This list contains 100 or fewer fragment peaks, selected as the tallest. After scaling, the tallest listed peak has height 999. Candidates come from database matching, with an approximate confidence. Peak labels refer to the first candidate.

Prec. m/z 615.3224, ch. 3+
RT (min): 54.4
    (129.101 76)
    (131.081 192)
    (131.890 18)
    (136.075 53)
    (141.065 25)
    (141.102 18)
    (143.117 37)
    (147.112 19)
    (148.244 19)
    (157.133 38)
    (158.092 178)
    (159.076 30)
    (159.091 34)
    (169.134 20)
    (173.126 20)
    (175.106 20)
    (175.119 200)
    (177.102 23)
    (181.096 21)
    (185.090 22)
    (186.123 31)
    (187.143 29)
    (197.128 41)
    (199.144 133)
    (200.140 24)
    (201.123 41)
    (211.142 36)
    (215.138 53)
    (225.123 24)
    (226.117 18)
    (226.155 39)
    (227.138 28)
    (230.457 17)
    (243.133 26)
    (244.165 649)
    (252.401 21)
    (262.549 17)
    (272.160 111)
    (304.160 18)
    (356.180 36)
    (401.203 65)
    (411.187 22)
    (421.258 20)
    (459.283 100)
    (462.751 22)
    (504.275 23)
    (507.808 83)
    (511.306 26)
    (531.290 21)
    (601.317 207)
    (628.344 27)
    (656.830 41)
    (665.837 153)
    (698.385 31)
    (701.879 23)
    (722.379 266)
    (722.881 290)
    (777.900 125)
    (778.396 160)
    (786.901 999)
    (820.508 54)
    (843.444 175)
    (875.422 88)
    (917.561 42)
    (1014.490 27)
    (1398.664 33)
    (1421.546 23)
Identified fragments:
y1 +R: 175.119
y2 +E: 304.160
y4 +SL: 504.275
y8: 875.422
y11(2+) +GLR: 601.317
y12(2+) +E: 665.837
y13(2+) +I: 722.379
y14(2+) +E: 786.901
y15(2+) +I: 843.444
b1 +(cam)-T: 159.076
b2 +I: 272.160
b3 +E: 401.203
y1-NH3: 158.092
y9-NH3: 1014.490
y12-H2O(2+): 656.830
y14-H2O(2+): 777.900
y14-NH3(2+): 778.396
a1: 131.081
a2: 244.165
int(SL-CO): 173.126
int(SL): 201.123
int(IE-CO): 215.138
int(IE-H2O): 225.123
int(IE): 243.133
y13(2+) M+1: 722.881
Possible peptides:
1. (cam)-TIEIEGLRGANESLER 85%
2. none of these 15%
Explained intensity: 74%; Cleavages seen: 9 of 15; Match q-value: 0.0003; Protein's organism: Mus musculus; Residues the ladder does not order: G6-R8, G9-E12, S13-L14

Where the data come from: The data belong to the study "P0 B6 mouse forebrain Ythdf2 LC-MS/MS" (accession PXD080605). The sample is from Mus musculus. Forebrain lysate co-immunoprecipitated with Ythdf2 antibody or IgG on Protein A/G Dynabeads; SDS-PAGE, in-gel reduction, alkylation and trypsin/Lys-C digestion; C18 cleanup; nanoLC (PepMap C18, 50 cm) on a Q Exactive Plus. Experimental condition: strain: C57BL/6; material: forebrain; time: postnatal day 0; genotype: wild type; treatment: Ythdf2 antibody pull-down; extract: co-immunoprecipitation, in-gel digest. For digestion, trypsin was used. MS instrument: Q Exactive Plus | fragmentation: HCD.